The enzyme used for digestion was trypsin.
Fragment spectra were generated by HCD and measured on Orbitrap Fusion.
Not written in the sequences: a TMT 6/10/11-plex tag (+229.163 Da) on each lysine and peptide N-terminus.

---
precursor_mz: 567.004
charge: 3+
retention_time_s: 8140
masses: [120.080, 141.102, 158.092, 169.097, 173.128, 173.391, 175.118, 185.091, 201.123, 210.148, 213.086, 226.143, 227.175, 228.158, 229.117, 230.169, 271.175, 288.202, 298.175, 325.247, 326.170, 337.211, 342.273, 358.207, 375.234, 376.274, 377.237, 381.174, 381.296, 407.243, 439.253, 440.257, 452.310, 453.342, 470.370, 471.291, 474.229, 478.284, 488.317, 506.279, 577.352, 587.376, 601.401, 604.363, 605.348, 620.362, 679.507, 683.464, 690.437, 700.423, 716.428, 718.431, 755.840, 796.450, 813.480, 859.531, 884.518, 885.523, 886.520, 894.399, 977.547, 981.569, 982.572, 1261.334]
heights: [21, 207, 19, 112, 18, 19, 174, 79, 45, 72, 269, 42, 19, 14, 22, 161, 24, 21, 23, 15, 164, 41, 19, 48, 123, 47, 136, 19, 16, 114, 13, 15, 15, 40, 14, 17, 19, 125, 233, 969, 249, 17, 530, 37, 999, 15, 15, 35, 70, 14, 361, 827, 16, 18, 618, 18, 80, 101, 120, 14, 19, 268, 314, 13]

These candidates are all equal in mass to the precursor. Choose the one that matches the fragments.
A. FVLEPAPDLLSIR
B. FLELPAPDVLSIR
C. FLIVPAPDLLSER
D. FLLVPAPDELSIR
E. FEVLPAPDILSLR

FEVLPAPDILSLR, choice E.

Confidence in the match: almost certain
Peaks accounted for: 120.080 (Imm-F); 141.102 (int(PA-CO)); 158.092 (y1-NH3); 169.097 (int(PA)); 173.128 (int(LS-CO)); 175.118 (y1); 185.091 (int(PD-CO)); 201.123 (int(LS)); 213.086 (int(PD)); 227.175 (int(IL)); 229.117 (int(EV)); 230.169 (intact tag); 271.175 (y2-NH3); 288.202 (y2); 326.170 (int(PDI)); 358.207 (y3-NH3); 375.234 (y3); 377.237 (b1); 381.174 (int(PAPD)); 407.243 (y7++); 439.253 (int(EVLP)); 471.291 (y4-NH3); 478.284 (a2); 488.317 (y4); 506.279 (b2); 577.352 (a3); 601.401 (y5); 605.348 (b3); 690.437 (a4); 700.423 (b4-H2O); 716.428 (y6); 718.431 (b4); 796.450 (y7-NH3); 813.480 (y7); 884.518 (y8); 886.520 (b6); 981.569 (y9); 982.572 (y9 iso1)